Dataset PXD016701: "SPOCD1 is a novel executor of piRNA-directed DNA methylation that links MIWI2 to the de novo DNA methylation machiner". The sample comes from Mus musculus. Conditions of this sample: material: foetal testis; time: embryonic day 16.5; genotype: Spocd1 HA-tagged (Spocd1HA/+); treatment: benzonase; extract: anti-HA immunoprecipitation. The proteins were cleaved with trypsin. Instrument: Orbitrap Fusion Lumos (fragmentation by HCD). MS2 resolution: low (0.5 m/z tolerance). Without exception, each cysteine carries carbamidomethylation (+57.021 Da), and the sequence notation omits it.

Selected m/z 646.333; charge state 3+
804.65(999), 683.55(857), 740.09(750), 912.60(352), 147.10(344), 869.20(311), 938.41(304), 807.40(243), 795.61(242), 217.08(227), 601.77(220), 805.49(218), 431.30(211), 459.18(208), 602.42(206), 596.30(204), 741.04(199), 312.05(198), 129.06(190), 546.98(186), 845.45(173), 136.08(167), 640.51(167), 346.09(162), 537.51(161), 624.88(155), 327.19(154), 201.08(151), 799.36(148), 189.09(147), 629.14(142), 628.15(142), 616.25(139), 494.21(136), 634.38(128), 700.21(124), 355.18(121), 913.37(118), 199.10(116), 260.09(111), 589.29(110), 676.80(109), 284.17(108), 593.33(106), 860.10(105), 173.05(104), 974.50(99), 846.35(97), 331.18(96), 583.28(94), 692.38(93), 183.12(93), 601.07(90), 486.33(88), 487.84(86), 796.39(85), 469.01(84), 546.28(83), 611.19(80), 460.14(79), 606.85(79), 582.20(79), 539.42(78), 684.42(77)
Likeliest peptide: [Acetyl]-ASEELYEVESIVDKRK (99%)
Chemical formula: C84H137N21O31
Monoisotopic mass: 1935.9789 Da
Intensity explained: 52%
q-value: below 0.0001
Species: Mus musculus
Fragment matches: 129.06 y1-H2O, 136.08 Imm-Y, 147.10 y1, 173.05 a2, 183.12 b2-H2O, 201.08 b2, 312.05 b3-H2O, 431.30 y3, 459.18 b4, 460.14 b4 isotope, 537.51 y9^2, 546.28 y4, 546.98 b9^2, 601.77 y10^2, 640.51 precursor-H2O^3, 683.55 y11^2, 740.09 y12^2, 804.65 y13^2, 845.45 y7, 869.20 y14^2, 912.60 y15^2, 974.50 y8